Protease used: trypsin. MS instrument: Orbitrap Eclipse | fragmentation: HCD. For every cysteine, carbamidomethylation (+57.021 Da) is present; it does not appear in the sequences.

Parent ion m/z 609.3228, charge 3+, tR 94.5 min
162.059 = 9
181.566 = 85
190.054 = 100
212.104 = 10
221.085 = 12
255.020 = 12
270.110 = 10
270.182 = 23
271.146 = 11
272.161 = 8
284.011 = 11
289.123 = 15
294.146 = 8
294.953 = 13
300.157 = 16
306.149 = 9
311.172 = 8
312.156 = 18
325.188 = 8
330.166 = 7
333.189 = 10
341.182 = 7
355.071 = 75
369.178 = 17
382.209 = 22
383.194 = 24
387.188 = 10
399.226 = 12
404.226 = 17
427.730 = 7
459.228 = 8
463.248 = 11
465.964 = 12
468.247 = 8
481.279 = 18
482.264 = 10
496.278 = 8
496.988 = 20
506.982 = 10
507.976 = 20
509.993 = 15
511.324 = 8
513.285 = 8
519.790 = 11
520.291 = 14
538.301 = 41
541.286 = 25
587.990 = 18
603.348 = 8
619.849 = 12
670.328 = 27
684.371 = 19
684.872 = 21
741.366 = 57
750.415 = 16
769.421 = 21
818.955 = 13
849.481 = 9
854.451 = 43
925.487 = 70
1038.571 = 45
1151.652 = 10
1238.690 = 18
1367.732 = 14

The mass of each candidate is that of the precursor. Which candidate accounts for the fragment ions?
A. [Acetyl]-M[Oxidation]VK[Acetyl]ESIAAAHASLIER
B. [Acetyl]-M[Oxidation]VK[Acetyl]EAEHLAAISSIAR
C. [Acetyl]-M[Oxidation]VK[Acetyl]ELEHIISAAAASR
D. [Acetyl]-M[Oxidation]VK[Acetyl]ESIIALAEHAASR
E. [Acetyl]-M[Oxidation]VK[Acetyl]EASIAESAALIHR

Answer: D, [Acetyl]-M[Oxidation]VK[Acetyl]ESIIALAEHAASR.

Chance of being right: 99%
Explained peaks:
- a1, 162.059
- b1, 190.054
- VK[Acetyl] internal, 270.182
- y5^2+, 271.146
- K[Acetyl]E-CO internal, 272.161
- b2, 289.123
- K[Acetyl]E internal, 300.157
- ESI-H2O internal, 312.156
- ESI internal, 330.166
- y3, 333.189
- K[Acetyl]ES-H2O internal, 369.178
- K[Acetyl]ES internal, 387.188
- VK[Acetyl]E internal, 399.226
- y4, 404.226
- y8^2+, 427.730
- b3, 459.228
- y9^2+, 463.248
- y14^3+, 513.285
- y10^2+, 519.790
- y5, 541.286
- parent-CH4SO^3+, 587.990
- y12^2+, 619.849
- y6, 670.328
- y13^2+, 684.371
- y13^2+ iso1, 684.872
- y7, 741.366
- y14^2+, 769.421
- y15^2+, 818.955
- y8, 854.451
- y9, 925.487
- y10, 1038.571
- y11, 1151.652
- y12, 1238.690
- y13, 1367.732